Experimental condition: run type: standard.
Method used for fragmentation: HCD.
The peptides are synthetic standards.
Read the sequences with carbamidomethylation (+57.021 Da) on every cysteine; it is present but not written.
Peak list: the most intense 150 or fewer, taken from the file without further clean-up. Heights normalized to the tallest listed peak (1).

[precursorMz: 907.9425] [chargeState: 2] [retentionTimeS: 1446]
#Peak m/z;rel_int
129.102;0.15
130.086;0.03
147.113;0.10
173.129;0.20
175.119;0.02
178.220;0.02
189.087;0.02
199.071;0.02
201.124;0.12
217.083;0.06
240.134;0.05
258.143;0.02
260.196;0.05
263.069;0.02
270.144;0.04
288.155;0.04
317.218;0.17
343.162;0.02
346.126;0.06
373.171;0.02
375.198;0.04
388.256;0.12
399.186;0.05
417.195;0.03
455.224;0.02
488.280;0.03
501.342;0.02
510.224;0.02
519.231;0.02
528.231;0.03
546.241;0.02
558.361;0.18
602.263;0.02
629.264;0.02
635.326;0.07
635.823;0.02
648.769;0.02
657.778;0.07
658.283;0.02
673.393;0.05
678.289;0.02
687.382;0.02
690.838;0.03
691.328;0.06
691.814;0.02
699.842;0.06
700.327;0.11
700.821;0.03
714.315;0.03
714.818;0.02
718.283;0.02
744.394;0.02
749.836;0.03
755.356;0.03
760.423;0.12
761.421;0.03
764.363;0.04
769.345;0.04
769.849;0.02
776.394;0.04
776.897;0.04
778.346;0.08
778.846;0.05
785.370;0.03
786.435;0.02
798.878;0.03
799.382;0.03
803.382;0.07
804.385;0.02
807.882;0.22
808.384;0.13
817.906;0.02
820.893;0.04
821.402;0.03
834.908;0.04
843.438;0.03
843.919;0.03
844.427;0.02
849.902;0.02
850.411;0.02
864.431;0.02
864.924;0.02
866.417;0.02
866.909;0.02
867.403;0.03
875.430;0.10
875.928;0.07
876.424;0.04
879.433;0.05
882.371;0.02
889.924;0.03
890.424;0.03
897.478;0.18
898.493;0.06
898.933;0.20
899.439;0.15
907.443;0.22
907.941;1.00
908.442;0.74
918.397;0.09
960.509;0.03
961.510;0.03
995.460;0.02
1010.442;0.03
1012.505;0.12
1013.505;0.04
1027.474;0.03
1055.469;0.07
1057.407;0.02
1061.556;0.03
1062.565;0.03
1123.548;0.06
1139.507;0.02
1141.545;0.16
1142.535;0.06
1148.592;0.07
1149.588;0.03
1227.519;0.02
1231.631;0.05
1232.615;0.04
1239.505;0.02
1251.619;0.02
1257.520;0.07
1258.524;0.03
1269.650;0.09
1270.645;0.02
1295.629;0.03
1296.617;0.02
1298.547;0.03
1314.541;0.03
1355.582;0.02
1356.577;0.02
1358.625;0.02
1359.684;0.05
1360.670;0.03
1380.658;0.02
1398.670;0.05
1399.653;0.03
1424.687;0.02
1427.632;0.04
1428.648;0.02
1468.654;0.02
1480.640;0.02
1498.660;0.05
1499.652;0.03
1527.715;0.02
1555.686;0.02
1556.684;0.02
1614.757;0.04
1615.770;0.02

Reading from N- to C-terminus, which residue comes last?
K, that is, lysine.

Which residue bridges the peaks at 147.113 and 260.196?
For a gap of 113.083, the match is leucine or isoleucine (L/I), with residue mass 113.084.

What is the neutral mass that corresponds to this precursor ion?
1813.870 Da, obtained as 2 × (m/z − 1.00728).

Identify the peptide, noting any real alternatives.
SLSEEKEDHSDGLAGLK, 0.99

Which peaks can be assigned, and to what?
y1 147.113, y2 260.196, y3 317.218, y4 388.256, y5 501.342, y6 558.361, y7 673.393, y8 760.423, y9 897.478, y10 1012.505, y11 1141.545, y12 1269.650, y12²⁺ 635.326, y13 1398.670, y13²⁺ 699.842, y14 1527.715, y14²⁺ 764.363, y15 1614.757, y15²⁺ 807.882, y16²⁺ 864.431, b2 201.124, b3 288.155, b4 417.195, b5 546.241, b7 803.382, b8 918.397, b9 1055.469, b9²⁺ 528.231, b11 1257.520, b11²⁺ 629.264, b12 1314.541, b12²⁺ 657.778, b13 1427.632, b13²⁺ 714.315, b14 1498.660, b14²⁺ 749.836, b15 1555.686, b15²⁺ 778.346, y1-H2O 129.102, y1-NH3 130.086, y10-NH3 995.460, y11-H2O 1123.548, y12-H2O 1251.619, y13-H2O 1380.658, y13-H2O²⁺ 690.838, y13-NH3²⁺ 691.328, y14-H2O²⁺ 755.356, y15-H2O²⁺ 798.878, b3-H2O 270.144, b4-H2O 399.186, b7-H2O 785.370, b9-H2O²⁺ 519.231, b11-H2O 1239.505, b12-H2O²⁺ 648.769, b14-H2O 1480.640, b15-H2O²⁺ 769.345, a2 173.129, a9 1027.474, prec-H2O²⁺ 898.933, prec²⁺ 907.941, int(SE-CO) 189.087, int(SE-H2O) 199.071, int(SE) 217.083, int(EK-H2O) 240.134, int(EK) 258.143, int(SEE) 346.126, int(KED) 373.171, y12²⁺ 13C 635.823, b12²⁺ 13C 658.283, b13²⁺ 13C 714.818, y8 13C 761.421, b15-H2O²⁺ 13C 769.849, b15²⁺ 13C 778.846, y15-H2O²⁺ 13C 799.382, b7 13C 804.385, y15²⁺ 13C 808.384, prec-H2O²⁺ 13C 899.439, prec²⁺ 13C 908.442, y10 13C 1013.505, b11 13C 1258.524, y12 13C 1270.645, b14 13C 1499.652, b15 13C 1556.684, y15 13C 1615.770